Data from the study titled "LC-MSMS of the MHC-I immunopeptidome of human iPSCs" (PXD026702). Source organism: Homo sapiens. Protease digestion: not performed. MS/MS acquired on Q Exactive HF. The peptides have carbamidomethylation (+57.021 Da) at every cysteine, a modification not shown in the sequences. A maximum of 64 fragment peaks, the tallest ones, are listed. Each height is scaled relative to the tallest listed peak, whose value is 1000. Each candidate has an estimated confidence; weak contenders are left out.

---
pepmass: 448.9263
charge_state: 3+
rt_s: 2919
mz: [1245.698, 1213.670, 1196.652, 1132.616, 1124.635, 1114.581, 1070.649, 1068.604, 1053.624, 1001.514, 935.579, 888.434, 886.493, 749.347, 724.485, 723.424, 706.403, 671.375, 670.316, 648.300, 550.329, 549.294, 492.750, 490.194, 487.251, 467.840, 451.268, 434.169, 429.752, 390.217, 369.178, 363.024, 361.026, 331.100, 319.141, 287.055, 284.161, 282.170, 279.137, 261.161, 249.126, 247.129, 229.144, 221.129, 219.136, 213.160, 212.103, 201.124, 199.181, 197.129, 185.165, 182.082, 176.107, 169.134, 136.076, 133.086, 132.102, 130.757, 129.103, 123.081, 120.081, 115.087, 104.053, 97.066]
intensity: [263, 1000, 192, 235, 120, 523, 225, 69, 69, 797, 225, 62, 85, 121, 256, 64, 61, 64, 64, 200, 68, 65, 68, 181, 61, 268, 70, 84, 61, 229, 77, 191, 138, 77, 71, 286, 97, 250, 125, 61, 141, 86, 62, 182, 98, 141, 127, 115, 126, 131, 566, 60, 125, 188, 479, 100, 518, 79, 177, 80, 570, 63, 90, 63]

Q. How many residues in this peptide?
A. Peptide length = 11 residues.

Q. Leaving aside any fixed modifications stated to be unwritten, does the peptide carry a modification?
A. No, there is none to report.

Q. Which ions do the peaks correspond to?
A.
- 132.102: y1
- 136.076: imm(Y)
- 185.165: a2
- 212.103: int(NP)
- 213.160: b2
- 247.129: y2
- 490.194: int(PNYD)
- 724.485: b6
- 935.579: b8
- 1001.514: y8-H2O
- 1132.616: y9
- 1196.652: b10-NH3
- 1213.670: b10
- 1245.698: y10

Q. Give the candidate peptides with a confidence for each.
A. {"VILRKNPNYDL": 0.99}

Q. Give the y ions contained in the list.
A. y1, y2, y9 and y10.

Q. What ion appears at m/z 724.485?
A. Ion b6 is the peak at m/z 724.485: the first 6 residues (VILRKN), charge 1+.

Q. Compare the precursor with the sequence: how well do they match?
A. Calculated m/z: 448.9260; error: +0.7 ppm.

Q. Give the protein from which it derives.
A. 26S proteasome non-ATPase regulatory subunit 2 (PSMD2, Q13200), residues 898 to 908.